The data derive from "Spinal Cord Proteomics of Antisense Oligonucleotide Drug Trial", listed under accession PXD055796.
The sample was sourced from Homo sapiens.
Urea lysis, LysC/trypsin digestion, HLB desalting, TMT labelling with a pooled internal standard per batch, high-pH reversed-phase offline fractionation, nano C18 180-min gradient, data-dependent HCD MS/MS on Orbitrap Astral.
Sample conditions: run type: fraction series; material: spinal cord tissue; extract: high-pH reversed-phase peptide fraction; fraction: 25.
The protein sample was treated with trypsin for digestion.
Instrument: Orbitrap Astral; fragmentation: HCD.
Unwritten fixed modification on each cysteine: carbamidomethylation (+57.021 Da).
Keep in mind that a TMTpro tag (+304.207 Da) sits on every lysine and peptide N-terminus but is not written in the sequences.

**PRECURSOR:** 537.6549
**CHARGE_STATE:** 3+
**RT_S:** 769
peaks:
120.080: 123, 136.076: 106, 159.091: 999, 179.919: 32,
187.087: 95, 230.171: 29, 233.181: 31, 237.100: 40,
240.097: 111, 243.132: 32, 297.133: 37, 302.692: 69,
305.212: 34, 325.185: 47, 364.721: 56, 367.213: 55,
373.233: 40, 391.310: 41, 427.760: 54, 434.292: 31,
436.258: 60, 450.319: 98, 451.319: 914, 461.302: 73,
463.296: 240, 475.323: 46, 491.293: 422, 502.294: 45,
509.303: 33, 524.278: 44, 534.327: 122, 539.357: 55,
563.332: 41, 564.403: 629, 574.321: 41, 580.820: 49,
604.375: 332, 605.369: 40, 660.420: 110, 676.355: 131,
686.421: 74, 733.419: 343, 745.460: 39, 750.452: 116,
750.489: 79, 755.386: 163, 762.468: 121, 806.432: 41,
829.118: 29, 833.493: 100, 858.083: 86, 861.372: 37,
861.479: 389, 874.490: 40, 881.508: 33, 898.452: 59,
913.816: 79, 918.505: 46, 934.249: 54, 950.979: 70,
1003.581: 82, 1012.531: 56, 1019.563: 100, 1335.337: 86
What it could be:
1) WIEQWIK - near certain, 99%
PTMs: only the fixed ones
Chemical formula: C66[13C]14H121N13[15N]4O17
Precursor error: -3.0 ppm
Cleavages seen: 6 of 6
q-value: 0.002
Residues the ladder does not order: none
Matched peaks:
  159.091 immonium W
  243.132 int IE
  305.212 intact tag
  434.292 y1-NH3
  451.319 y1
  463.296 a1
  491.293 b1
  564.403 y2
  604.375 b2
  733.419 b3
  750.489 y3
  861.479 b4